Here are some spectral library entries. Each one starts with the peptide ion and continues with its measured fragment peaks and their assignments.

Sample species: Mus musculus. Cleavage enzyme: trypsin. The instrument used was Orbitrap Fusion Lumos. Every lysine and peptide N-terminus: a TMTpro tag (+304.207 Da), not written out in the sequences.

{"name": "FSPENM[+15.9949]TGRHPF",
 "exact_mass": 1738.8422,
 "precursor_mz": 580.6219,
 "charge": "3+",
 "ms2": [[110.071,23,"H immonium"],[120.081,11,"F immonium"],[175.119,7],[227.102,8,"internal PE"],[230.170,20],[263.139,98,"y2"],[305.214,22,"intact tag"],[323.224,6],[341.145,6,"internal PEN"],[418.297,5],[424.287,9,"a1"],[451.319,23],[452.282,38,"b1"],[511.320,12,"a2"],[521.303,21,"b2-H2O"],[535.274,5],[539.314,100,"b2"],[571.844,6],[613.319,20,"y5"],[617.331,8],[714.368,31,"y6"],[737.413,6,"a4"],[749.357,5],[765.408,32,"b4"],[797.403,15,"y7-CH4SO"],[851.454,6,"a5"],[879.452,12,"b5"],[894.417,6],[911.446,15,"y8-CH4SO"],[999.581,12],[1003.597,9],[1137.543,9,"y10-CH4SO"],[1224.572,7,"y11-CH4SO"],[1230.603,5],[1276.659,30,"b9-CH4SO"],[1340.655,22,"b9"],[1385.722,11],[1413.718,10,"b10-CH4SO"],[1449.715,11,"a10"],[1477.712,7,"b10"]]}
Chance of being right: 99%

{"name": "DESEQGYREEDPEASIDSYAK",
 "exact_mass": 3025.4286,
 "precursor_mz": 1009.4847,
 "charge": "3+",
 "ms2": [[136.075,2,"Y immonium"],[230.170,6],[233.180,3],[305.214,5,"intact tag"],[348.257,4],[420.241,8,"b1"],[451.319,11,"y1"],[475.282,3],[522.357,8,"y2"],[548.373,6],[685.419,4,"y3"],[765.355,4,"b4"],[772.453,11,"y4"],[878.368,2],[887.482,6,"y5"],[893.423,3,"b5"],[896.489,2],[912.493,3],[929.520,100],[947.598,3],[1000.567,3,"y6"],[1013.942,3,"b15²⁺"],[1087.588,2,"y7"],[1094.436,2],[1113.495,2,"b7"],[1127.993,3,"b17²⁺"],[1128.503,6,"b17²⁺ M+1"],[1158.632,3,"y8"],[1172.025,3],[1223.483,7],[1384.728,12,"y10"],[1470.567,3],[1481.580,3],[1482.575,8],[1570.729,3],[1625.685,2,"b11-NH3"],[1642.716,49,"b11"],[1868.811,4,"b13"],[1938.012,8],[2866.312,6]]}
Chance of being right: 99%